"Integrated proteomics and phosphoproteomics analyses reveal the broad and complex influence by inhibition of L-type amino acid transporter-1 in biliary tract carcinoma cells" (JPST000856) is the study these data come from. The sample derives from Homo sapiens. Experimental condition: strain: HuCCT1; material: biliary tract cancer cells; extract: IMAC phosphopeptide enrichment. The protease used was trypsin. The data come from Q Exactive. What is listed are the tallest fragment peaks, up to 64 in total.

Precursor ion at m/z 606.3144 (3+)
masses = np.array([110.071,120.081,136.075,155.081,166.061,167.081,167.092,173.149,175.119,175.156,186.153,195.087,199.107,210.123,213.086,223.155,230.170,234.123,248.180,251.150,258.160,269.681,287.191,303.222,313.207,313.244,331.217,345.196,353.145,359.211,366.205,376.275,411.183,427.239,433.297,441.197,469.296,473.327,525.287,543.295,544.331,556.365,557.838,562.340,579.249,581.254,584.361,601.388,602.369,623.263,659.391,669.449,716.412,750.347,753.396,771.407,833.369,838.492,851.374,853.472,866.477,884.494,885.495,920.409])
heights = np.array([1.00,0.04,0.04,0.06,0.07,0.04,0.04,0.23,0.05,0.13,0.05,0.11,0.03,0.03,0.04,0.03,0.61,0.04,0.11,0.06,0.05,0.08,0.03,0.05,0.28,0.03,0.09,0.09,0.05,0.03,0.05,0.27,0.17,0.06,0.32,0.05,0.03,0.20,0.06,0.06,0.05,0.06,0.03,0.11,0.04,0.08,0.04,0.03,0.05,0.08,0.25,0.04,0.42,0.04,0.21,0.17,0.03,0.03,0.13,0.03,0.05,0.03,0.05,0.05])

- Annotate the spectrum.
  [(110.071, "immonium H"), (230.170, "tag ion"), (716.412, "y_5"), (433.297, "y_2"), (376.275, "y_1"), (659.391, "y_4"), (753.396, "b_5-H3PO4"), (411.183, "b_1"), (851.374, "b_5"), (195.087, "internal-HG"), (562.340, "y_3"), (623.263, "b_3"), (251.150, "internal-IH"), (525.287, "b_3-H3PO4"), (155.081, "internal-GP"), (427.239, "y_6²⁺"), (544.331, "y_3-H2O"), (441.197, "internal-PDID"), (866.477, "b_6-H3PO4"), (167.092, "internal-HG-CO"), (213.086, "internal-PD"), (223.155, "internal-IH-CO"), (853.472, "y_6"), (833.369, "b_5-H2O")]

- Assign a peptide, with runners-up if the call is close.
  (tmt)-T(ph)PDIDIHGPEGK(tmt)
Certainty: 99%

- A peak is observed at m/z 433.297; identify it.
  Ion: y_2. m/z: 433.297. Corresponds to the last 2 residues (GK), charge 1+.

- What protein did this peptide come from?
  Neuroblast differentiation-associated protein AHNAK (AHNAK, Q09666), residues 4100 to 4111.